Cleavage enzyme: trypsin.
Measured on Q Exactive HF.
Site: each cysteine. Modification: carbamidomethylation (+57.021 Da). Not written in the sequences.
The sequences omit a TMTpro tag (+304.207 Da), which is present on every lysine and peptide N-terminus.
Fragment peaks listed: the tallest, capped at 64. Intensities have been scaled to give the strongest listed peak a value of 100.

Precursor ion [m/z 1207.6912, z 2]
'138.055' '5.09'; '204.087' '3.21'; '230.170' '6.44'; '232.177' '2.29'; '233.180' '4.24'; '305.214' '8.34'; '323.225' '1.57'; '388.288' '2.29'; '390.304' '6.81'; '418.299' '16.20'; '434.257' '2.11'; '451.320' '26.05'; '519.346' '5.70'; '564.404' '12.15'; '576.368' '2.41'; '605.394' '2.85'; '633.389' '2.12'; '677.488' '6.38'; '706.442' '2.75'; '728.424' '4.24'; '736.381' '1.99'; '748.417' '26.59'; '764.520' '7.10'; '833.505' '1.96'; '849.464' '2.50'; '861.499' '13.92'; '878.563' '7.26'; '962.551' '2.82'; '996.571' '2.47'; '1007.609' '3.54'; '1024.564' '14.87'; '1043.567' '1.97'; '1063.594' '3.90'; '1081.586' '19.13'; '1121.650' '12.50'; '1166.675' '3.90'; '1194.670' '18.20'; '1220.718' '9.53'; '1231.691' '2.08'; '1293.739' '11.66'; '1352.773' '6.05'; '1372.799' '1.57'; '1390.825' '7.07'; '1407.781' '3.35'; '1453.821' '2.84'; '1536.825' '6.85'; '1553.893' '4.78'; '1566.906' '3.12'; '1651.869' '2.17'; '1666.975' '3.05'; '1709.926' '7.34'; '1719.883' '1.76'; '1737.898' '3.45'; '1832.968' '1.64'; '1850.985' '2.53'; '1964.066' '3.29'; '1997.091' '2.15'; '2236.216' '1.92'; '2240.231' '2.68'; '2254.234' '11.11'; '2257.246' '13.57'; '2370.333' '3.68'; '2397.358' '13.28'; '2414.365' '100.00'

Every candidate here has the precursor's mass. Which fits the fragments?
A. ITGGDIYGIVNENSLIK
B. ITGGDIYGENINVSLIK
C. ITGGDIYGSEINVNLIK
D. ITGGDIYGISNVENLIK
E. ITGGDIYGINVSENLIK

Option A. b and y ions matched: 27 for A, 19 for B, 18 for C, 20 for D and 22 for E.

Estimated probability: 0.99
Explained peaks:
intact tag	305.21
a1	390.30
b1	418.30
y1	451.32
b2	519.35
y2	564.40
b3	576.37
a4	605.39
b4	633.39
y3	677.49
b5	748.42
y4	764.52
a6	833.51
b6	861.50
y5	878.56
a7	996.57
y6	1007.61
b7	1024.56
b8	1081.59
y7	1121.65
a9	1166.68
b9	1194.67
y8	1220.72
b10	1293.74
y10	1390.83
b11	1407.78
b12	1536.83
y11	1553.89
y12	1666.98
b14-H2O	1719.88
b14	1737.90
b15-H2O	1832.97
b15	1850.99
b16	1964.07
y16	1997.09
prec	2414.37